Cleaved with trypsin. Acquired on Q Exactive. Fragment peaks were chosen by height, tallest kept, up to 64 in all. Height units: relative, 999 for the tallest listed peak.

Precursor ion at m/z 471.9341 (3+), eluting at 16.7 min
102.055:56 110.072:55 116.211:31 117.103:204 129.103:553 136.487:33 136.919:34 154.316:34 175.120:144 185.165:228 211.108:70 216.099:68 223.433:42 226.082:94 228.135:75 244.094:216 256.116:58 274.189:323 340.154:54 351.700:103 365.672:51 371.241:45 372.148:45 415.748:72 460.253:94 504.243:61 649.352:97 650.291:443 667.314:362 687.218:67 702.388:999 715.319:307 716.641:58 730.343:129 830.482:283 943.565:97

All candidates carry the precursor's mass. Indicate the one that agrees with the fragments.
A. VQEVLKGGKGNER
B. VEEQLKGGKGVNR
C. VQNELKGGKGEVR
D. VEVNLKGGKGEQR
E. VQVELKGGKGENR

C
b and y ions matched in the spectrum: 2 for A, 1 for B, 9 for C, 1 for D and 2 for E.

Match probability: 0.99
Assigned peaks:
102.055 → E immonium
175.120 → y1
211.108 → b2-NH3
216.099 → NE-CO internal
226.082 → NE-H2O internal
228.135 → b2
244.094 → NE internal
274.189 → y2
351.700 → y7^2+
371.241 → KGGK internal
415.748 → y8^2+
460.253 → y4
649.352 → y12-NH3^2+
702.388 → y7
830.482 → y8
943.565 → y9